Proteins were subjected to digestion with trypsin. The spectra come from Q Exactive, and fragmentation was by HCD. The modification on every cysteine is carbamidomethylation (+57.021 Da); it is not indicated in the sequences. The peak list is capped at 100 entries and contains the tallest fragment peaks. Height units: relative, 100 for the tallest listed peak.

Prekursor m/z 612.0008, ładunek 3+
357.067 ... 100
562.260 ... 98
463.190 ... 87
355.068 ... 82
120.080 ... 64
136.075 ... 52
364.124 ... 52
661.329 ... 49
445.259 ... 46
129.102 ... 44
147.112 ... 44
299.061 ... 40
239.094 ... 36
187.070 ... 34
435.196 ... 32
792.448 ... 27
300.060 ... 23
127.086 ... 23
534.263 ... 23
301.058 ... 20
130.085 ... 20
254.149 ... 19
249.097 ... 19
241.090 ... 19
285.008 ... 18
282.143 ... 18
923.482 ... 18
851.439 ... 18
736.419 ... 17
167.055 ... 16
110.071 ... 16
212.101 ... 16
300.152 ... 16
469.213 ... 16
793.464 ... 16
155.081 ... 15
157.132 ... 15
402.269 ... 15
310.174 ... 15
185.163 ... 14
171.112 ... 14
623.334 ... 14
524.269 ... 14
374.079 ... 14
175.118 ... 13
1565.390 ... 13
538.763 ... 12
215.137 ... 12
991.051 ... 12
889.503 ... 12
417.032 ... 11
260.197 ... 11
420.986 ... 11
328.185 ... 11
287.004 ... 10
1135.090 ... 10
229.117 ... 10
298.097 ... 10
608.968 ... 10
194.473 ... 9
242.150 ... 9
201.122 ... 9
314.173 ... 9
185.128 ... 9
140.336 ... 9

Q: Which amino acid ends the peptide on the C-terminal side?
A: K, lysine.

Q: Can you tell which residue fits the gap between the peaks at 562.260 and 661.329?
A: Spacing 99.069 -> valine (V), residue mass 99.068.

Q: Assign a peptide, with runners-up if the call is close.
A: (-17.03)-QHDVVVIGGGPGGYIAAIK, 99%

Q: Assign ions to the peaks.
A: 110.071 -> H immonium, 129.102 -> y1-H2O, 130.085 -> y1-NH3, 136.075 -> Y immonium, 147.112 -> y1, 212.101 -> internal GGP, 249.097 -> b2, 260.197 -> y2, 364.124 -> b3, 402.269 -> y4, 435.196 -> a4, 445.259 -> y9(2+), 463.190 -> b4, 534.263 -> a5, 562.260 -> b5, 661.329 -> b6, 889.503 -> y9